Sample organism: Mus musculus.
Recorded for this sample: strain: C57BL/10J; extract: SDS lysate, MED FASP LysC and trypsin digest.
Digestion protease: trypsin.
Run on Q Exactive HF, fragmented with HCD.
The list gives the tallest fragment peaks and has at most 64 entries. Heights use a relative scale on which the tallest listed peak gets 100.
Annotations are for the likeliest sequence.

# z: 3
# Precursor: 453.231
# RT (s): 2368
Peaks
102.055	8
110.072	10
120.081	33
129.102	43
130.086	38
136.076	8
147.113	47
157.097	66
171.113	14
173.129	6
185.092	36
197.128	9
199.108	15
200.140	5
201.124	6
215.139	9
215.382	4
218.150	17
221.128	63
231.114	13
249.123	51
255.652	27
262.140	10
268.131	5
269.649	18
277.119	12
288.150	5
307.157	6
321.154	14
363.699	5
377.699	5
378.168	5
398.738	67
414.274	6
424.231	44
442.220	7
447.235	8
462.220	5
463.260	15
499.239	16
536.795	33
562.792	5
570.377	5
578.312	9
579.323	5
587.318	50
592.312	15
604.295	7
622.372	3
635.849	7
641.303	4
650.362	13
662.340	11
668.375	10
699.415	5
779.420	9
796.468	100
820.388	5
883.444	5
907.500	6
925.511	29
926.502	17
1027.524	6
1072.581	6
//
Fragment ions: imm E (102.06) | imm H (110.07) | y1-18 (129.10) | y1-17 (130.09) | y1 (147.11) | y2 (262.14) | b4^2+ (269.65) | b2 (288.15) | b5^2+ (321.15) | b6^2+ (377.70) | b7^2+ (442.22) | b8^2+ (499.24) | y5 (604.30) | b5 (641.30) | y7 (820.39)
Peptide: MRIHCLENVDK
Conf.: 99%
PTMs: none
Chemical formula: C56H96N18O17S2
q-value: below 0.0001
Precursor neutral mass: 1356.671 Da
Likely interfering peptide: SPTFEPERPVAK/3 at m/z 453.24, with b2 (185.09) | y2 (218.15) | y4 (414.27) | y5 (570.38) | y6 (699.42) | y7 (796.47) | y8 (925.51) | y9 (1072.58)